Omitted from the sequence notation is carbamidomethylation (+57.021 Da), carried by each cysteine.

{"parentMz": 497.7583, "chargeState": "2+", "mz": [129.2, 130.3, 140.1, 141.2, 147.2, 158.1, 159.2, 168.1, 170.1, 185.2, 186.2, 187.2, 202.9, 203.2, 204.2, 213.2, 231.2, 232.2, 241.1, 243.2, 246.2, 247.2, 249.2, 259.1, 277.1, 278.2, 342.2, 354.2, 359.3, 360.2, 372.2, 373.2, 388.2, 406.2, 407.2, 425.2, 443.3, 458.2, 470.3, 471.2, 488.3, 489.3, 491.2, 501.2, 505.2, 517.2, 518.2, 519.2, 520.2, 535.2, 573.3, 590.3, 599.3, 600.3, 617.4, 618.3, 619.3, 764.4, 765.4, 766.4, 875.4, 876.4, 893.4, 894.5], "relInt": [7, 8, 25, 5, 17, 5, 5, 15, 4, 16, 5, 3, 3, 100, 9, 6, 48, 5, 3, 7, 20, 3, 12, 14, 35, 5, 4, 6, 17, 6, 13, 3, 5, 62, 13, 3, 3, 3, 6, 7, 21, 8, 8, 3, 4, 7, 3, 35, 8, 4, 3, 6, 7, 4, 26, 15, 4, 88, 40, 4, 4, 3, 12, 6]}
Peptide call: TEFEELVK
Est. probability: 99%
Bond coverage: 7 of 7 | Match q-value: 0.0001 | Residues whose order the peaks leave open: none
Annotation: 147.2 y1; 246.2 y2; 359.3 y3; 488.3 y4; 617.4 y5; 764.4 y6; 893.4 y7; 231.2 b2; 342.2 y3-NH3; 470.3 y4-H2O; 471.2 y4-NH3; 599.3 y5-H2O; 875.4 y7-H2O; 213.2 b2-H2O; 203.2 a2; 489.3 y4 M+1; 765.4 y6 M+1; 894.5 y7 M+1

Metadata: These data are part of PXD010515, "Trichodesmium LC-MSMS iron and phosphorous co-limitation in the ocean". Organism of origin: Trichodesmium erythraeum IMS101. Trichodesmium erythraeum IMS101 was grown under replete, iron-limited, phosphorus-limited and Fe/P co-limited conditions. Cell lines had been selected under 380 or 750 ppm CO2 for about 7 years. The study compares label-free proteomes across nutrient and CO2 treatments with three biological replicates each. Sample details: strain: IMS101. Peptides were generated by digestion with trypsin. Data were collected on Orbitrap Fusion. MS2 resolution: low (0.5 m/z tolerance).